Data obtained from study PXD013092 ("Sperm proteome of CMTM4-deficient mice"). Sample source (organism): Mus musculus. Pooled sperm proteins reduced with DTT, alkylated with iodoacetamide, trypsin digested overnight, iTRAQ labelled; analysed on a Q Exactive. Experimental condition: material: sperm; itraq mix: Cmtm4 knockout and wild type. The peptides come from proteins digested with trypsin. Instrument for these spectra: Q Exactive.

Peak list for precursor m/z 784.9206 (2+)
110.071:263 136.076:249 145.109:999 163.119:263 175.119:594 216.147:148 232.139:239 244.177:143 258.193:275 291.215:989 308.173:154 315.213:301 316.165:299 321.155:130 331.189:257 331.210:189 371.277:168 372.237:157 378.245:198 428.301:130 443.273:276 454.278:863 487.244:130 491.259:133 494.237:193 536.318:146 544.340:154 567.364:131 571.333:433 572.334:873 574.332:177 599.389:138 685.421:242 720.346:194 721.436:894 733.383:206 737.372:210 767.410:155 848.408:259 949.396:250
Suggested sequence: (+144.10)-WSSTNQPGIYK(+144.10)
Confidence: high, 99%
Chemical formula: C66[13C]6H109N17[15N]2O20; Calculated mass: 1567.8238 Da; Mass error: +1.8 ppm; Intensity explained: 41%; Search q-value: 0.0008; Source protein: Spermidine/spermine N(1)-acetyltransferase-like protein 1 (Satl1, Q9D5N8); Species: Mus musculus; Observed mass: 1567.827 Da; Residues the ladder does not order: S2-N5, P7-G8
Annotated peaks: 136.076 imm(Y) | 145.109 intact tag | 291.215 y1 | 331.189 b1 | 454.278 y2 | 487.244 b3-H2O | 567.364 y3 | 720.346 b5 | 721.436 y5 | 848.408 b6